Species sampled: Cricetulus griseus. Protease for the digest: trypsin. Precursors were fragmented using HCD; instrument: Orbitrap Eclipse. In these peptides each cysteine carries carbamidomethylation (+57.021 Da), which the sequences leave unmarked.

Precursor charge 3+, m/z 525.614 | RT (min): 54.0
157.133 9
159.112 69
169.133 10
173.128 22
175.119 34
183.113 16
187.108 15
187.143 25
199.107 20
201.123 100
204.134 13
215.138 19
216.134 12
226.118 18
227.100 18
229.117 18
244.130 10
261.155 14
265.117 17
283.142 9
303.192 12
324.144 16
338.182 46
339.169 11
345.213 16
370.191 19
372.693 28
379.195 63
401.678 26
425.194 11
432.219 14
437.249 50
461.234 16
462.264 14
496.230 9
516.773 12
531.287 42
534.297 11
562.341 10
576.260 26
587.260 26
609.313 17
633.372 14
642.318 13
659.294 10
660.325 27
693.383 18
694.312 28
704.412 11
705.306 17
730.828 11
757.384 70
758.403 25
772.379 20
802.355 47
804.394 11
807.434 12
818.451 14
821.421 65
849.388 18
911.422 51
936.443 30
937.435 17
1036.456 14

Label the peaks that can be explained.
y1 +R 175.119 | y3 +QE 432.219 | y4 +V 531.287 | y5 +E 660.325 | y6 +P 757.384 | y6++ 379.195 | b2 +SI 201.123 | b3 +H 338.182 | b4 +V 437.249 | b5 +P 534.297 | b6 +V 633.372 | b7 +A 704.412 | b8 +N 818.451 | y5-H2O 642.318 | y6-H2O++ 370.191 | b2-H2O 183.113 | a2 173.128 | int(ANP) 283.142

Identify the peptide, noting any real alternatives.
SIHVPVANPEVQER (0.99)
Likely co-fragmented peptide: LTWHAYPEDAENK (3+, m/z 525.25): b2 215.138 | y2 261.155 | y4 461.234 | y5 576.260 | b5 609.313 | y6 705.306 | b6 772.379 | y7 802.355 | y9 1036.456